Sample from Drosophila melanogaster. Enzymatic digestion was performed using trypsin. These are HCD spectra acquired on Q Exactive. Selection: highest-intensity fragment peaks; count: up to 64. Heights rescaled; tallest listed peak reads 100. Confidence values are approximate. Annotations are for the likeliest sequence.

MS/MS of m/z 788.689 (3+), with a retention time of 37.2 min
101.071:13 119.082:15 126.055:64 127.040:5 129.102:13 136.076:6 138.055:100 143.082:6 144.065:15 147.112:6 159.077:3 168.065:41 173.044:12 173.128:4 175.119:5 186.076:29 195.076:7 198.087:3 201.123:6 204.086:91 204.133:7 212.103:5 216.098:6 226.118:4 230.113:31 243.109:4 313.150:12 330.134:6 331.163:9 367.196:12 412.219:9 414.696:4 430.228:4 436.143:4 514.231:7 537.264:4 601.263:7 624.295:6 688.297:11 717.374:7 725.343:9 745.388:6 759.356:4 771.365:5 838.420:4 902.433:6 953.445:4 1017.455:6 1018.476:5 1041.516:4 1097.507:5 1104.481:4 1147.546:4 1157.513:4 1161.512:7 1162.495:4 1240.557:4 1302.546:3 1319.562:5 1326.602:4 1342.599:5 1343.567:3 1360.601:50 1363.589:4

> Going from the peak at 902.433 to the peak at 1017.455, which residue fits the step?
That is a gap of 115.022, so it matches aspartate (D) (residue mass 115.027).

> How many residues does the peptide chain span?
The peptide is 23 residues long.

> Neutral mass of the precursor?
Neutral mass: 2363.045 Da; formula: (m/z − 1.00728) × 3.

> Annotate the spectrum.
147.11 -> y1, 204.13 -> y2, 367.20 -> y3, 514.23 -> y4, 601.26 -> y5, 688.30 -> y6, 902.43 -> y8, 1017.46 -> y9, 1104.48 -> y10, 1161.51 -> y11, 1319.56 -> y13, 230.11 -> b2, 331.16 -> b3, 430.23 -> b4, 759.36 -> b7, 129.10 -> y1-H2O, 537.26 -> y5-CH4SO, 624.30 -> y6-CH4SO, 725.34 -> y7-CH4SO, 1097.51 -> y11-CH4SO, 1302.55 -> y13-NH3, 212.10 -> b2-H2O, 313.15 -> b3-H2O, 412.22 -> b4-H2O, 198.09 -> internal GTG-H2O, 216.10 -> internal GTG, 101.07 -> imm. Q, 136.08 -> imm. Y

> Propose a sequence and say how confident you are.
{"TQTVSNQSQAGTGSDLTSSM[+15.9949]YGK": 0.99}

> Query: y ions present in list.
y1, y2, y3, y4, y5, y6, y8, y9, y10, y11 and y13.

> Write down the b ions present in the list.
b2, b3, b4 and b7.

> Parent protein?
Protein lingerer (lig, Q86S05), residues 1217 to 1239.